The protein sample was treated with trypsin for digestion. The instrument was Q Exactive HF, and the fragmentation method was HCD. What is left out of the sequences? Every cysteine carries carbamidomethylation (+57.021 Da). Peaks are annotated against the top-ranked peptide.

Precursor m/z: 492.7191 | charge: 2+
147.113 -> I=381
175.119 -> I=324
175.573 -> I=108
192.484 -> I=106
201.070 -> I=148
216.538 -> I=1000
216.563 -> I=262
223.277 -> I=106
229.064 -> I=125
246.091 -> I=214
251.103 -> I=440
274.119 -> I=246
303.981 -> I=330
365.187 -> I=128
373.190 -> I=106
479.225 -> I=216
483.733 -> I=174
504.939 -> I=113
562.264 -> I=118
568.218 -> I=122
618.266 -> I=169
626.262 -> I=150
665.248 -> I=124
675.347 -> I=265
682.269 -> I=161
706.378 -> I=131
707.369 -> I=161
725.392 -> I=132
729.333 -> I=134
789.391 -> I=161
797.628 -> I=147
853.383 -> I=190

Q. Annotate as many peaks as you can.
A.
147.113: y1 +K
365.187: y3 +M[Oxidation]A
479.225: y4 +N
626.262: y5 +M[Oxidation]
853.383: y7 +NL
246.091: b2 +MN
562.264: y5-CH4SO
675.347: y6-CH4SO
789.391: y7-CH4SO
229.064: b2-NH3

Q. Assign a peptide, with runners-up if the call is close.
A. MNLM[Oxidation]NM[Oxidation]AK, probability 0.99

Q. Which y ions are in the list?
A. y1, y3, y4, y5 and y7.

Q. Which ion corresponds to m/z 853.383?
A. m/z: 853.383 | Ion: y7 | Description: the last 7 residues (NLMNMAK), charge 1+